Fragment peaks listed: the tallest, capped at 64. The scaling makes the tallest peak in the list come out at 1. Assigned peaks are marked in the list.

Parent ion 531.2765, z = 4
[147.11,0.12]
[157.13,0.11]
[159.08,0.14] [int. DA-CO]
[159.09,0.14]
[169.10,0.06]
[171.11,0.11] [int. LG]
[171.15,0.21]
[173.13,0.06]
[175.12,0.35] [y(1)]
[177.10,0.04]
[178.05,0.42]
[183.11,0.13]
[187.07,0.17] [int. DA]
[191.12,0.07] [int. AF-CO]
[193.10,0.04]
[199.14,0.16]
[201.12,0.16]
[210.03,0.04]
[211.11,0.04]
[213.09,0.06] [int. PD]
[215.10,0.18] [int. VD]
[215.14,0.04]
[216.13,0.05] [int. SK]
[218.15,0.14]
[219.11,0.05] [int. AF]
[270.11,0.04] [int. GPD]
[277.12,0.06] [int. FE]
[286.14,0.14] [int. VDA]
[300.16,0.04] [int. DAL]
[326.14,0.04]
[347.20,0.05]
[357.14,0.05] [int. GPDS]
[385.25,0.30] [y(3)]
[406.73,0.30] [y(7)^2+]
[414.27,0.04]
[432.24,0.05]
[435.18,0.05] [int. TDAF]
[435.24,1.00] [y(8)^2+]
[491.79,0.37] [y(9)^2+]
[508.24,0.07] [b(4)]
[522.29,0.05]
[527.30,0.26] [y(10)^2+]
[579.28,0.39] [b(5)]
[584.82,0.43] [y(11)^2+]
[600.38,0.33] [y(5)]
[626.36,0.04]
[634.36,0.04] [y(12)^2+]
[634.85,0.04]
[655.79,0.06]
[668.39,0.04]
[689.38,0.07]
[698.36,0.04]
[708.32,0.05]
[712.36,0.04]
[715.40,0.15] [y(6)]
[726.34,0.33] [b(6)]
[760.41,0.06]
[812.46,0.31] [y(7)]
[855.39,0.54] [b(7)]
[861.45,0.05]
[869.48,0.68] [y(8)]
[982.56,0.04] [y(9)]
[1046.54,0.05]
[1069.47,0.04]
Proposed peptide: KYTDAFEVDALGPDSKPIR - 99%
Mods: none; Elemental formula: C95H148N24O31; Monoisotopic mass: 2121.0742 Da; Precursor mass error: +1.3 ppm; Observed mass: 2121.077 Da; Residues the ladder does not order: K1-D4, S15-K16, P17-I18

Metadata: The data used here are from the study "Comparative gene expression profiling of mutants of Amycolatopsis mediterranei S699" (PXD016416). The sample was obtained from Amycolatopsis mediterranei S699. Recorded for this sample: material: cells. The proteins had been digested by trypsin. The spectra were recorded on Q Exactive.